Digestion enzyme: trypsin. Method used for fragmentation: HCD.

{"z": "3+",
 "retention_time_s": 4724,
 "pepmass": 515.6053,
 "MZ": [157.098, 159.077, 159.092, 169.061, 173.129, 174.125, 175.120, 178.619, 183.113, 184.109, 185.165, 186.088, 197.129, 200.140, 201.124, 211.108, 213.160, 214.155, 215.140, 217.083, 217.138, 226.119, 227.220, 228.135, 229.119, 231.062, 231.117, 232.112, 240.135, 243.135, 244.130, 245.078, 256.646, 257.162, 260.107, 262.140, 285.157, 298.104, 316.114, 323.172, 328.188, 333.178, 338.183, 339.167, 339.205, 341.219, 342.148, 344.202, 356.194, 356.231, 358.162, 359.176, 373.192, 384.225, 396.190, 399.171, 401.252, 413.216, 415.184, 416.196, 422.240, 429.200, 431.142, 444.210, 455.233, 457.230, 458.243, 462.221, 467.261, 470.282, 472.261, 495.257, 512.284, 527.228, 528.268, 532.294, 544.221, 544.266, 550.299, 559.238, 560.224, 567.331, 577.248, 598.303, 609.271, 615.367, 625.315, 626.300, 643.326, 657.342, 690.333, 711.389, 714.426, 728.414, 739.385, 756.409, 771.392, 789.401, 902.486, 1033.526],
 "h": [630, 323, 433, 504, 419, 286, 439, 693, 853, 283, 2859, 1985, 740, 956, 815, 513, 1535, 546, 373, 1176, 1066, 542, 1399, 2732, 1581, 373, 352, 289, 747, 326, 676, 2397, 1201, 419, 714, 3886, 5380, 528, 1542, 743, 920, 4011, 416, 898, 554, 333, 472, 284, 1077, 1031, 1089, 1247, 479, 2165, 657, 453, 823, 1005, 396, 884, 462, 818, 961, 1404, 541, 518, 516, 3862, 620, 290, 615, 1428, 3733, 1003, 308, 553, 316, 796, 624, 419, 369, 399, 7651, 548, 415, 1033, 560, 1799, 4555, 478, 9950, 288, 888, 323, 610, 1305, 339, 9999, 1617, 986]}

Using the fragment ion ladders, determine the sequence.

Neutral mass 1543.794 Da (precursor m/z 515.6053, 3+).

Here is the y series, read from the C-terminus and starting from water plus a proton (19.018):
y2 262.140: +243.122 = a gap that may be D + K, or R + S (this step gives no order)
y3 333.178: +71.038 = A
y4 462.221: +129.043 = E
y5 577.248: +115.027 = D
y6 690.333: +113.085 = L/I
y7 789.401: +99.068 = V
y8 902.486: +113.085 = L/I
y9 1033.526: +131.040 = M
Beyond the last y ion, up to the whole peptide (MH+): 511.28 = a gap (residues unknown)

b series, read from the N-terminus, starting from a proton (1.007):
b? 157.098: +156.091 = a gap that may be R, or G + V (this step gives no order)
b? 285.157: +128.059 = Q
b? 384.225: +99.068 = V
b? 512.284: +128.059 = Q
b? 643.326: +131.042 = M
b? 756.409: +113.083 = L/I

So far the sequence reads [156.091 Da]QVQMLVLDEA[243.122 Da], with masses in place of the unread parts. L is written for L/I.

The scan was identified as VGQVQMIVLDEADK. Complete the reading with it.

The gap of 156.091 is VG, calculated 156.090.
The gap of 243.122 is DK, calculated 243.122.
The peptide's calculated mass is 1543.792 Da.

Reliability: 0.99
Annotated peaks: {"b(2)": 157.098, "internal IV-CO": 185.165, "internal GQ": 186.088, "internal QV-CO": 200.140, "internal LD-CO": 201.124, "internal IV": 213.160, "internal DE-CO": 217.083, "internal QV": 228.135, "internal LD": 229.119, "internal QM-CO": 232.112, "y(2)-H2O": 244.130, "internal DE": 245.078, "a(3)": 257.162, "internal QM": 260.107, "y(2)": 262.140, "b(3)": 285.157, "internal DEA-H2O": 298.104, "internal DEA": 316.114, "internal VLD": 328.188, "y(3)": 333.178, "internal MIV": 344.202, "internal QVQ": 356.194, "a(4)": 356.231, "internal LDE": 358.162, "internal VQM": 359.176, "internal QMI": 373.192, "b(4)": 384.225, "internal GQVQ": 413.216, "internal LDEA": 429.200, "internal DEAD": 431.142, "y(4)-H2O": 444.210, "internal VLDE": 457.230, "y(4)": 462.221, "internal VQMI": 472.261, "b(5)-NH3": 495.257, "b(5)": 512.284, "y(5)-H2O": 559.238, "y(5)-NH3": 560.224, "y(5)": 577.248, "b(6)-H2O": 625.315, "b(6)-NH3": 626.300, "b(6)": 643.326, "y(6)": 690.333, "a(7)": 728.414, "b(7)-NH3": 739.385, "b(7)": 756.409, "y(7)-H2O": 771.392, "y(7)": 789.401, "y(8)": 902.486, "y(9)": 1033.526}